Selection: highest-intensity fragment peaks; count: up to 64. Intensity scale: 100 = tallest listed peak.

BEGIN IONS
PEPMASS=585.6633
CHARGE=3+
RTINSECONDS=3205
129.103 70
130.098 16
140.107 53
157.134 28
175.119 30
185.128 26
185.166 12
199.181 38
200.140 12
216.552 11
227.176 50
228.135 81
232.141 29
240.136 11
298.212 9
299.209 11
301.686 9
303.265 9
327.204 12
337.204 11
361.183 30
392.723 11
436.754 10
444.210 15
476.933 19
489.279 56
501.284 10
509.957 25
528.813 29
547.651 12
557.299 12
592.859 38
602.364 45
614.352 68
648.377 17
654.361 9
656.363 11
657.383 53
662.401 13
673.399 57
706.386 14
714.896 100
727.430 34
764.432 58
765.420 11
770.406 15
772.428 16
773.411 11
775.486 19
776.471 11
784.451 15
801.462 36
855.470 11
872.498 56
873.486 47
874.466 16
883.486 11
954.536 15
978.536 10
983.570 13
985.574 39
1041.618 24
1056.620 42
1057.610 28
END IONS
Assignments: {"175.119": "y1+ +R", "232.141": "y2+ +G", "361.183": "y3+ +E", "489.279": "y4+ +K", "602.364": "y5+ +L", "301.686": "y5++", "673.399": "y6+ +A", "337.204": "y6++", "801.462": "y7+ +Q", "872.498": "y8+ +A", "436.754": "y8++", "985.574": "y9+ +L", "1056.620": "y10+ +A", "528.813": "y10++", "592.859": "y11++ +K", "657.383": "y12++ +E", "714.896": "y13++ +D", "764.432": "y14++ +V", "509.957": "y14+++", "547.651": "y15+++ +L", "228.135": "b3+ +GGL", "327.204": "b4+ +V", "770.406": "b8+", "883.486": "b9+ +L", "954.536": "b10+ +A", "392.723": "y7-NH3++", "855.470": "y8-NH3+", "648.377": "y12-H2O++", "706.386": "y13-NH3++", "200.140": "a3+", "299.209": "a4+", "157.134": "internal AL-CO", "185.128": "internal AL", "444.210": "internal DEKA"}
ID: GGLVDEKALAQALKEGR
Conf.: near certain
Formula: C75H131N23O25
Monoisotopic mass: 1753.9686 Da
Bond coverage: 15 of 16
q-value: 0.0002
Residues whose order the peaks leave open: none

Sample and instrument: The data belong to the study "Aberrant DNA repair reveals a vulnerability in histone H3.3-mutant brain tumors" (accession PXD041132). The origin of the sample is Homo sapiens. Sample details: strain: U2OS; material: cells (histone gel bands from total extract). enzyme=trypsin. The spectra come from Q Exactive HF, and fragmentation was by HCD.